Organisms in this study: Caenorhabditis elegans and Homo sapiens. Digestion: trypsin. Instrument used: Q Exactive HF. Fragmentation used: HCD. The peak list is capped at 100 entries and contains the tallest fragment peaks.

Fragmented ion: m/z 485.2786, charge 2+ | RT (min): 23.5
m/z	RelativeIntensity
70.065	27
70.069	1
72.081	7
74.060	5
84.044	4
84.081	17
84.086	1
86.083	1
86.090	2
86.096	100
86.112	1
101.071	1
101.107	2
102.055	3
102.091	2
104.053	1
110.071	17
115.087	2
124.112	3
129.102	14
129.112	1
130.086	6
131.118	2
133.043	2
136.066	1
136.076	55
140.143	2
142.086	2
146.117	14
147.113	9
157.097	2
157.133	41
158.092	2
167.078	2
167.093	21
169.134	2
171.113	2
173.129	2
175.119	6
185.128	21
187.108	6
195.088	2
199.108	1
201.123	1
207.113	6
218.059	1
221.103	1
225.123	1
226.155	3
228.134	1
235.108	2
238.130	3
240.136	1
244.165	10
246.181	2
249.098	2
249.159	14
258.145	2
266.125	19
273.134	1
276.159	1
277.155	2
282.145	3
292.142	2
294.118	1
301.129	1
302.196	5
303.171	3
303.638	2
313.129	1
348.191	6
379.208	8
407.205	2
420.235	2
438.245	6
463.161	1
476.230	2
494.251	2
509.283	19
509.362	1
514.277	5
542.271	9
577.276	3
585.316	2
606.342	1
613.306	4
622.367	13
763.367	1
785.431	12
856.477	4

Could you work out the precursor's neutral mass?
968.543 Da; that is (m/z − 1.00728) times 2.

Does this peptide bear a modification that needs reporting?
Yes, record carbamidomethylation on H6.

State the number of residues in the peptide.
It has 8 residues.

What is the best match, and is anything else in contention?
LAYIAH[Carbamidomethyl]PK (90%)

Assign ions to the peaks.
70.065 is immonium P, 84.081 is immonium K-NH3, 86.096 is immonium L/I, 101.107 is immonium K, 110.071 is immonium H, 129.102 is y1-H2O, 130.086 is y1-NH3, 136.076 is immonium Y, 147.113 is y1, 157.133 is a2, 185.128 is b2, 207.113 is int AY-CO, 226.155 is y2-H2O, 235.108 is int AY, 238.130 is int AH[Carbamidomethyl]-CO, 244.165 is y2, 249.159 is int YI-CO, 266.125 is int AH[Carbamidomethyl], 277.155 is int YI, 292.142 is int H[Carbamidomethyl]P, 303.171 is y5-NH3++, 348.191 is b3, 379.208 is int IAH[Carbamidomethyl], 420.235 is y3-H2O, 438.245 is y3, 509.283 is y4, 542.271 is int YIAH[Carbamidomethyl], 622.367 is y5, 785.431 is y6

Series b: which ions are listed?
b2 and b3.

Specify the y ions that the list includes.
y1, y2, y3, y4, y5 and y6.